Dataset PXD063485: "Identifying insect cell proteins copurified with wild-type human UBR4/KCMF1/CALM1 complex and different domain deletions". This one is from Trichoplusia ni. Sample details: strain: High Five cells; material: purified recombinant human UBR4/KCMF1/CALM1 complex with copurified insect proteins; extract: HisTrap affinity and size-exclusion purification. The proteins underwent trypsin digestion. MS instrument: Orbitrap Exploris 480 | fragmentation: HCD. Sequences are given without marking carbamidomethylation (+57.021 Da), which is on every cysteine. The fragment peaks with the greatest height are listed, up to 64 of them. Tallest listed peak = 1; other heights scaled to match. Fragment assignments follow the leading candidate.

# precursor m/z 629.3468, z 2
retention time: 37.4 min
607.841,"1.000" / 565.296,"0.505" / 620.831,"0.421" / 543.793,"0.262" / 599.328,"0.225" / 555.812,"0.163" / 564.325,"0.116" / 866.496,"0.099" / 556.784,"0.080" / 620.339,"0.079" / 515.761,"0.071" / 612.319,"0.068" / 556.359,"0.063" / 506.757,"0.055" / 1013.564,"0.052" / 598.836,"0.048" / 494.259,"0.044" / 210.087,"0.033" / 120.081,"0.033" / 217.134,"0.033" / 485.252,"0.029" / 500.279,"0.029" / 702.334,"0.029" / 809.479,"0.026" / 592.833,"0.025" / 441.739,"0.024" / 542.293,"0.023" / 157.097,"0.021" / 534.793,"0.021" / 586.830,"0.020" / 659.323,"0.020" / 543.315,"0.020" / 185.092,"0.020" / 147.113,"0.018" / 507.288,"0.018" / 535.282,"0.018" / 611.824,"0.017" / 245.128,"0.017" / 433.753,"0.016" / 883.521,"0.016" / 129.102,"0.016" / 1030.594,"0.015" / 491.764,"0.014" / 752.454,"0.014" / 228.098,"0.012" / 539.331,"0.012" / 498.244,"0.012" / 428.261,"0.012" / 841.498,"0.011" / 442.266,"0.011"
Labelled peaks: 620.83 is parent-NH3++ | 555.81 is y11-NH3++ | 564.33 is y11++ | 866.50 is y9-NH3+ | 620.34 is parent-H2O++ | 556.36 is y5+ | 506.76 is b10++ | 1013.56 is y10-NH3+ | 210.09 is b2-H2O+ | 120.08 is imm F | 702.33 is b7+ | 809.48 is y8-NH3+ | 147.11 is y1+ | 507.29 is y10-NH3++ | 433.75 is y9-NH3++ | 883.52 is y9+ | 129.10 is y1-H2O+ | 1030.59 is y10+ | 752.45 is y7-NH3+ | 228.10 is b2+ | 539.33 is y5-NH3+ | 498.24 is b10-NH3++ | 442.27 is y9++
Top hit: (carb)-SPFGGGRPGRVK, probable
Elemental formula: C54H88N20O15 | Calculated mass: 1256.6738 Da | Error: +4.2 ppm | Matched intensity: 33% | Backbone bonds with an ion: 6 of 11 | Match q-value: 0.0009 | Protein match: Small ribosomal subunit protein uS4 (LOC113502023, A0A7E5WFJ6) | Residues: 164-175 | Residues the ladder does not order: G4-R7, P8-R10